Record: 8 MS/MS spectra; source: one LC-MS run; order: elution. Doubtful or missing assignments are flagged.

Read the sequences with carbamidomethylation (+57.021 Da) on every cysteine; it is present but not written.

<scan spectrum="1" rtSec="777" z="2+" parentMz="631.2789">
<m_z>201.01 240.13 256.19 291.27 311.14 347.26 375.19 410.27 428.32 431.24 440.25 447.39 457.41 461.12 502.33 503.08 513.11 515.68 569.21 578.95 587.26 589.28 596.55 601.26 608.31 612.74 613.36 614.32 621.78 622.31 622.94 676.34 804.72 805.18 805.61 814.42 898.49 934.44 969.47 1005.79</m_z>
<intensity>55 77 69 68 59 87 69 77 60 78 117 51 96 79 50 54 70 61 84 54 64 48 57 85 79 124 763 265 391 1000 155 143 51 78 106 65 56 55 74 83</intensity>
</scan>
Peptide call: QQAEEEEAAEK
Chance of being right: 0.85
Explained intensity: 40%
Cleavages seen: 5 of 10
Taxon: Prymnesium parvum
Neutral mass: 1260.543 Da
Fragment matches: 622.31 = parent-H2O++, 676.34 = y6+, 440.25 = b4-NH3+, 805.61 = y7+, 457.41 = b4+, 347.26 = y3+, 569.21 = b5-NH3+, 1005.79 = y9+, 240.13 = b2-NH3+, 969.47 = b9-NH3+, 311.14 = b3-NH3+, 898.49 = b8-NH3+, 934.44 = y8+

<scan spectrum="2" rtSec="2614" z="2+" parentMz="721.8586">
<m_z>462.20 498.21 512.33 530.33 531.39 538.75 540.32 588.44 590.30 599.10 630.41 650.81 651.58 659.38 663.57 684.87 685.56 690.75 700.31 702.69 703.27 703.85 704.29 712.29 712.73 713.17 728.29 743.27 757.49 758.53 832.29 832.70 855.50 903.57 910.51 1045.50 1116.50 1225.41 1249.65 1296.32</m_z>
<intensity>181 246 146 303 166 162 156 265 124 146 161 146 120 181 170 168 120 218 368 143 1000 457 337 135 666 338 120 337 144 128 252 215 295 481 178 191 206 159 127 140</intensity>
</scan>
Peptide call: AALAAAAADEPSDAAK
Chance of being right: 0.75
Neutral mass: 1441.703 Da
Fragment matches: 712.73 = parent-H2O++, 903.57 = y9+, 855.50 = b10+, 588.44 = y6+, 832.29 = y8+, 1116.50 = y12+, 1045.50 = y11+, 540.32 = b7+, 650.81 = y14++, 512.33 = a7+

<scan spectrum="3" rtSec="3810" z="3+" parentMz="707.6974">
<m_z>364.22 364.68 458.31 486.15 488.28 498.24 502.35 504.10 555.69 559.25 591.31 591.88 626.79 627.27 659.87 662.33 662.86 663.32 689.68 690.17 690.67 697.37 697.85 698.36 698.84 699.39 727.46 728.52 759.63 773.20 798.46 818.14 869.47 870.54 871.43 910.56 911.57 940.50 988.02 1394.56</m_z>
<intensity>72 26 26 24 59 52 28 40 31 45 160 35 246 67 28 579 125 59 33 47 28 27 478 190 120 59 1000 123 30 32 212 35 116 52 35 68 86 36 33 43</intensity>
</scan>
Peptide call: AGVMVGGGGGGAPAAAAAAPAAGAAAAK
Chance of being right: 0.90
Explained intensity: 72%
Cleavages seen: 9 of 27
Taxon: Prymnesium parvum
Neutral mass: 2120.070 Da
Fragment matches: 727.46 = y9+, 662.33 = b18++, 697.85 = b19++, 626.79 = b17++, 798.46 = y10+, 591.31 = b16++, 728.52 = y9+ isotope, 869.47 = y11+, 364.22 = y9++, 488.28 = y6+, 870.54 = y11+ isotope, 559.25 = y7+, 1394.56 = b19+, 940.50 = y12+, 871.43 = b12+, 555.69 = b15++, 458.31 = b5+

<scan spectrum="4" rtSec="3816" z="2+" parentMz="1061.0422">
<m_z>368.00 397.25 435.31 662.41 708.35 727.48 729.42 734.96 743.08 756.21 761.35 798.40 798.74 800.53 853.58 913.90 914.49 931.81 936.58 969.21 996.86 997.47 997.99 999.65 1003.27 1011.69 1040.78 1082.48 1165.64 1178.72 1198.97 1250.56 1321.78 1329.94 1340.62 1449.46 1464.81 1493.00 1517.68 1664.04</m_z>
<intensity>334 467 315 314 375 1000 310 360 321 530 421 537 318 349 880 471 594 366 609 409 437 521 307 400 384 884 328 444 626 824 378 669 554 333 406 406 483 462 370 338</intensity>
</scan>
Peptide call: AGVMVGGGGGGAPAAAAAAPAAGAAAAK
Chance of being right: 0.90
Explained intensity: 31%
Cleavages seen: 9 of 27
Taxon: Prymnesium parvum
Neutral mass: 2120.070 Da
Fragment matches: 727.48 = y9+, 1011.69 = y13+, 1250.56 = y16+, 1321.78 = y17+, 798.40 = y10+, 997.47 = y26++, 1493.00 = y20+, 1082.48 = y14+, 800.53 = b11+, 1664.04 = y23+

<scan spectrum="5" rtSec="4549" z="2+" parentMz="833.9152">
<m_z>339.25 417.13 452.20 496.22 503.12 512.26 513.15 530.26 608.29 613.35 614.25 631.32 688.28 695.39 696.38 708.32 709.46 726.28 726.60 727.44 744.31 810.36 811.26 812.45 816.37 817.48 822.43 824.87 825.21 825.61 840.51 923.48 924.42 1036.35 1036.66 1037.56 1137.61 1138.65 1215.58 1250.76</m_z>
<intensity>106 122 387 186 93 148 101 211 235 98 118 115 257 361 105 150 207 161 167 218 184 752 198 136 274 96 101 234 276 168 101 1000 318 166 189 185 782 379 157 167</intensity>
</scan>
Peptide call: SNNTLTIIDSGVGM(+15.99)TK
Chance of being right: 0.99
Explained intensity: 72%
Cleavages seen: 8 of 15
Neutral mass: 1665.816 Da
Fragment matches: 923.48 = y9+, 1137.61 = y11+, 810.36 = y8+, 452.20 = y4+, 1138.65 = y11+ isotope, 695.39 = y7+, 924.42 = y9+ isotope, 825.21 = parent-H2O++, 608.29 = y6+, 727.44 = b7-NH3+, 530.26 = b5+, 811.26 = y8+ isotope, 1036.66 = y10+, 744.31 = b7+, 1250.76 = y12+, 726.28 = b7-H2O+, 1215.58 = b12+, 512.26 = b5-H2O+, 417.13 = b4+, 614.25 = b6-NH3+, 631.32 = b6+, 696.38 = y7+ isotope, 840.51 = b8-NH3+, 613.35 = b6-H2O+

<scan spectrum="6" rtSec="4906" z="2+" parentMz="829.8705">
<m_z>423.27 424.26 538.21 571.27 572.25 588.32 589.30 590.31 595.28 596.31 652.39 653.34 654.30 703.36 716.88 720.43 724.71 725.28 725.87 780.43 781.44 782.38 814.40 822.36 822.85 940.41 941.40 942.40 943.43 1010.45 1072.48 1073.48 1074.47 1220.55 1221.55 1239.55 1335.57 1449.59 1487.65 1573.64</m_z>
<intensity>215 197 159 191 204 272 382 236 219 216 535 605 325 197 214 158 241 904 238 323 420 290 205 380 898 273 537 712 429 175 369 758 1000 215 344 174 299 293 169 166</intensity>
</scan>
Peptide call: VINNFMCQGGDFTR
Chance of being right: 0.90
Explained intensity: 15%
Cleavages seen: 6 of 13
Taxon: Prymnesium parvum
Neutral mass: 1657.726 Da
Fragment matches: 652.39 = y6+, 780.43 = y7+, 940.41 = y8+, 588.32 = b5+, 595.28 = y5+, 423.27 = y3+ or b4-H2O+, 571.27 = b5-NH3+, 538.21 = y4+

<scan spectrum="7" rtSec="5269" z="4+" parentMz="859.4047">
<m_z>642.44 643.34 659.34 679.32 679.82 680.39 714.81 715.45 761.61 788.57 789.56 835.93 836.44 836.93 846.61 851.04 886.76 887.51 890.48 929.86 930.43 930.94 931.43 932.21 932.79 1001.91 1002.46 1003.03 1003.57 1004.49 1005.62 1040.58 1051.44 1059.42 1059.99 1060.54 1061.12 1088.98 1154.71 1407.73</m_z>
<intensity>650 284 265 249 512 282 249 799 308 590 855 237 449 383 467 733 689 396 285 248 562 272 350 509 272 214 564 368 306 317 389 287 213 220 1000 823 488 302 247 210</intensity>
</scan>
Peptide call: ATLDKLPDWNYDGSSTNQAPGEDSEVIMKPR
Chance of being right: 0.90
Explained intensity: 28%
Cleavages seen: 10 of 30
Taxon: Prymnesium parvum
Neutral mass: 3433.590 Da
Fragment matches: 886.76 = y16++, 642.44 = b6+, 1002.46 = y19++, 930.43 = y17++, 1040.58 = b9+, 643.34 = b6+ isotope, 930.94 = b17-H2O++, 659.34 = b11++, 714.81 = y13++, 679.32 = y12++, 1154.71 = b10+, 835.93 = y15++, 1059.42 = y20++

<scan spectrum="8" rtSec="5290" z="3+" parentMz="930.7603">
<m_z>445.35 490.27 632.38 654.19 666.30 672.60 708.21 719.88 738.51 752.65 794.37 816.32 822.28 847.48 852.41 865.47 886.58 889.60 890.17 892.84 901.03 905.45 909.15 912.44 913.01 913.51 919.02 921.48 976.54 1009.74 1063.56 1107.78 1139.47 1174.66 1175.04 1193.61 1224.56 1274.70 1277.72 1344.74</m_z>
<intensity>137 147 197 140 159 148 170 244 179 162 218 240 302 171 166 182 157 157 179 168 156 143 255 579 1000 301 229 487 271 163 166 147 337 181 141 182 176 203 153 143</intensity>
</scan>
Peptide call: no peptide assigned
Neutral mass: 2789.259 Da

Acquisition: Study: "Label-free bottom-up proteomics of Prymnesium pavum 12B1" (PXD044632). The material is from Prymnesium parvum. Sample conditions: strain: 12B1; material: lyophilized cell pellet; extract: tryptic peptides (urea/SDS lysate). Protease: trypsin. Instrument used: Orbitrap Fusion. Fragmentation used: CID. The fragment scans are low resolution (about ±0.5 m/z).